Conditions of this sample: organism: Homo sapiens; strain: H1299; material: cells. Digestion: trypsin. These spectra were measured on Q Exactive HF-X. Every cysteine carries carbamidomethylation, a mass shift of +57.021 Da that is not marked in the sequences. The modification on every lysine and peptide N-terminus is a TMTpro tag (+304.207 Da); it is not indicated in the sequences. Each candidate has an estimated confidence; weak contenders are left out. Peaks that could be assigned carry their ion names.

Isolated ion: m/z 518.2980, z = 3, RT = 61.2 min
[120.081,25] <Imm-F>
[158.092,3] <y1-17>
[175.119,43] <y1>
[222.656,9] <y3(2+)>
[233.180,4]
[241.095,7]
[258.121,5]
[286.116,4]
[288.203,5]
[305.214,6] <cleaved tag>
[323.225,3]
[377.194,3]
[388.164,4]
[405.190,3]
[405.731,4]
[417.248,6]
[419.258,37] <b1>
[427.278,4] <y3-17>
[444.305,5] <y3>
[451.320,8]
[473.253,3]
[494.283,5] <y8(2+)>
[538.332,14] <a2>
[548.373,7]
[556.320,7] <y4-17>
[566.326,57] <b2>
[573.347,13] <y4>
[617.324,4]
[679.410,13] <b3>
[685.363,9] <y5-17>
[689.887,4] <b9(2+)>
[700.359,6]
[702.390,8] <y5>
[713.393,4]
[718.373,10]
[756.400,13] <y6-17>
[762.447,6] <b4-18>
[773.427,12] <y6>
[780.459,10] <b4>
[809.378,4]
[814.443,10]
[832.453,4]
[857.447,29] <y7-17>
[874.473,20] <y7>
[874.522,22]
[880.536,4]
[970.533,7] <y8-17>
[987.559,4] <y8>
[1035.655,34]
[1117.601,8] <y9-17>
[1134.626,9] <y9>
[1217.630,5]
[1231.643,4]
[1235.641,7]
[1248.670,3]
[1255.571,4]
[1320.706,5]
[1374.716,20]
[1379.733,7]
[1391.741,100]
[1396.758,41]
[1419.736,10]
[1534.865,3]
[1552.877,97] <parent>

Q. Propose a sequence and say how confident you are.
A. NFITAEELRR (firm)

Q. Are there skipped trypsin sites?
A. 1; cleavage was missed after R9.

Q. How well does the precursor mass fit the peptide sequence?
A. Expected m/z 518.2971; deviation +1.8 ppm.

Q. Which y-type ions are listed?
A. y1, y3, y4, y5, y6, y7, y8 and y9.

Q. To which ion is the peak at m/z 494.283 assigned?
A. That peak, m/z 494.283, is y8(2+): the last 8 residues (ITAEELRR), charge 2+.